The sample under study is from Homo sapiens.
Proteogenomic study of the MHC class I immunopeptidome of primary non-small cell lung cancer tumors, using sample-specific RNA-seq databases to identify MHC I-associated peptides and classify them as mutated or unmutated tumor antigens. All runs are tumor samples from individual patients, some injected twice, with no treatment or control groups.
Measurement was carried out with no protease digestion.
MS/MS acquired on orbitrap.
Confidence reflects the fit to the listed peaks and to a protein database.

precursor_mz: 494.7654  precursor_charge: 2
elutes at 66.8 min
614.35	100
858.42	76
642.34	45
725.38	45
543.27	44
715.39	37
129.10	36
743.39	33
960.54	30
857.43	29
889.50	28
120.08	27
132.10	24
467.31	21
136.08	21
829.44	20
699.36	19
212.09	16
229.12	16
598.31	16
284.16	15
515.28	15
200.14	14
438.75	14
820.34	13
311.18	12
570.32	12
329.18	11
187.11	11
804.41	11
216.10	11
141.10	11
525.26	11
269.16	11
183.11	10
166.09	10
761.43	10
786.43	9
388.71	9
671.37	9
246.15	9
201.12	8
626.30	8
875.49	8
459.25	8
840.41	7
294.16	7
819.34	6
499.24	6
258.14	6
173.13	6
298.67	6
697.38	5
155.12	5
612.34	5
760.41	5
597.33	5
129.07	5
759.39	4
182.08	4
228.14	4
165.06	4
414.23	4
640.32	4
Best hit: GPRMTVTNL (confidence 99%)
Modified residues: none
Chemical formula: C41H73N13O13S
Monoisotopic mass: 987.5172 Da
Share of listed intensity explained: 43%
Protein's organism: Homo sapiens
Peak labels:
y1	132.10
y2-H2O	228.14
y2-NH3	229.12
y2	246.15
b3-NH3	294.16
b3	311.18
a5	515.28
b5-H2O	525.26
b5	543.27
a6	614.35
b6	642.34
a7	715.39
b7-H2O	725.38
b7	743.39
a8	829.44
b8-NH3	840.41
b8	857.43